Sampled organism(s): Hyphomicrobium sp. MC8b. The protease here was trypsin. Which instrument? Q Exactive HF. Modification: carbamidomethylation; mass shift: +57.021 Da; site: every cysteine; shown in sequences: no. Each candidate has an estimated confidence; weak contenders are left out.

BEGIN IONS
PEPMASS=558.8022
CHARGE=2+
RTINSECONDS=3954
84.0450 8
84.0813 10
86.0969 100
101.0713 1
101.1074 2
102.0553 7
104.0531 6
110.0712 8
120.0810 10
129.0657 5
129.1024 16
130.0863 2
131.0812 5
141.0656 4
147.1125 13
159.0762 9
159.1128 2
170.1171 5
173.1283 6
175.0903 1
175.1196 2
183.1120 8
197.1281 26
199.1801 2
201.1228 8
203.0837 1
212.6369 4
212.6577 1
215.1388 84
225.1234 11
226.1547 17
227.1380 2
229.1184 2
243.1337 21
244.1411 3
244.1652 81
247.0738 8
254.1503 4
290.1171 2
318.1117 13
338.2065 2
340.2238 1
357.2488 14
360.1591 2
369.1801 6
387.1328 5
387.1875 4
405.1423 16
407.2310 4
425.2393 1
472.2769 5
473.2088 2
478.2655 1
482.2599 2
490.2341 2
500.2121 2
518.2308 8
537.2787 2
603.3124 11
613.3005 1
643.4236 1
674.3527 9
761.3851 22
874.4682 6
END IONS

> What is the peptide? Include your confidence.
ELLSAMDLPK
P(correct): 99%

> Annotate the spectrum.
immonium E-H2O: 84.0450
immonium K-NH3: 84.0813
immonium L/I: 86.0969
immonium K: 101.1074
a(1): 102.0553
immonium M: 104.0531
y(1)-H2O: 129.1024
y(1)-NH3: 130.0863
int SA-CO: 131.0812
int SA-H2O: 141.0656
y(1): 147.1125
int SA: 159.0762
int LS-CO: 173.1283
int AM-CO: 175.0903
int LS-H2O: 183.1120
int LS: 201.1228
int AM: 203.0837
a(2): 215.1388
b(2)-H2O: 225.1234
y(2)-H2O: 226.1547
y(2)-NH3: 227.1380
int DL: 229.1184
b(2): 243.1337
y(2): 244.1652
int MD: 247.0738
int SAM: 290.1171
int AMD: 318.1117
b(3)-H2O: 338.2065
y(3)-NH3: 340.2238
y(3): 357.2488
int MDL: 360.1591
int SAMD: 405.1423
b(4)-H2O: 425.2393
y(4): 472.2769
y(5): 603.3124
y(6): 674.3527
y(7): 761.3851
y(8): 874.4682

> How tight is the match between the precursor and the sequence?
Since the calculated m/z is 558.8021, the error works out to +0.2 ppm.

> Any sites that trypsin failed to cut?
No, none.

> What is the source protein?
DNA-directed RNA polymerase subunit beta' (rpoC, N0BDJ5, Hyphomicrobium denitrificans), residues 188 to 197.